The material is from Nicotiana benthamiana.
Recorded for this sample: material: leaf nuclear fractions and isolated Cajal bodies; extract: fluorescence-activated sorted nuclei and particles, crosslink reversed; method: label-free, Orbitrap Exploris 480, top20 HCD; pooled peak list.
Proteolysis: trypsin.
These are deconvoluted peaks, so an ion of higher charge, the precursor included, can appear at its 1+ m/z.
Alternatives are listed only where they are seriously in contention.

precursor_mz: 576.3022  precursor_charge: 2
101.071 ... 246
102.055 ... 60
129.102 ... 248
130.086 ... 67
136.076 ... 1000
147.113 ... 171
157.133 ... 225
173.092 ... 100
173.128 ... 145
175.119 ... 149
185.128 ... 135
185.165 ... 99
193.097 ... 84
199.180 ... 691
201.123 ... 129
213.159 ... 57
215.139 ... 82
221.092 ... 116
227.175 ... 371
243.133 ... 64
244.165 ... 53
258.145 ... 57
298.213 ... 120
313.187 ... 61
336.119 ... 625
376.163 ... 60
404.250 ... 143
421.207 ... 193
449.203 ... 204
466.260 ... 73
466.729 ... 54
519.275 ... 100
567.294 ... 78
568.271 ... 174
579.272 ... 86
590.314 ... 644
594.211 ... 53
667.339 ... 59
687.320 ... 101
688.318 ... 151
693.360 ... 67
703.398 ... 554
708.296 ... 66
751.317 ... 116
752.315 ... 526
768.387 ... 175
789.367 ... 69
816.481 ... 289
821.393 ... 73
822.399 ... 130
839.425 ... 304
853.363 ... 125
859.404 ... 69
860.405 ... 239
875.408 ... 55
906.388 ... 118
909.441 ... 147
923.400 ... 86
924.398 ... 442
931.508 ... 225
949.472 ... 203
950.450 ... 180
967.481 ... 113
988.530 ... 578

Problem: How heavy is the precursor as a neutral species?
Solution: With 1.00728 as the proton mass, (m/z − 1.00728) × 2 = 1150.590 Da.

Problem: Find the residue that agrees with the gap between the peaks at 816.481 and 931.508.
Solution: The residue matching the gap of 115.027 is aspartate (D), residue mass 115.027.

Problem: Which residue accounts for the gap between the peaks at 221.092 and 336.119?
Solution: Observed difference: 115.027. Matching residue: aspartate (D). Residue mass: 115.027.

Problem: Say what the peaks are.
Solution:
147.11  y1 +K
404.25  y3 +KE
519.28  y4 +D
590.31  y5 +A
703.40  y6 +I
816.48  y7 +L
931.51  y8 +D
466.26  y8++
988.53  y9 +G
221.09  b2 +YG
336.12  b3 +D
449.20  b4 +L
129.10  y1-H2O
130.09  y1-NH3
258.15  y2-H2O
193.10  a2
421.21  a4
567.29  parent-H2O++
157.13  int. IA-CO
185.13  int. IA
199.18  int. LI-CO
227.18  int. LI
298.21  int. LIA
102.06  immonium E
136.08  immonium Y

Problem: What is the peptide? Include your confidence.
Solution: YGDLIADKEK [99%]

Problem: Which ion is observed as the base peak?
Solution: You are looking at immonium Y at m/z 136.076, which corresponds to the immonium ion of tyrosine.

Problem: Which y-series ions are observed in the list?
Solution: y1, y3, y4, y5, y6, y7, y8 and y9.

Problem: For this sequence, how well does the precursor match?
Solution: m/z (calc) = 576.3008; error = +2.5 ppm.

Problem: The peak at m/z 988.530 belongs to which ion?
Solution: m/z 988.530 is y9: the last 9 residues (GDLIADKEK), charge 1+.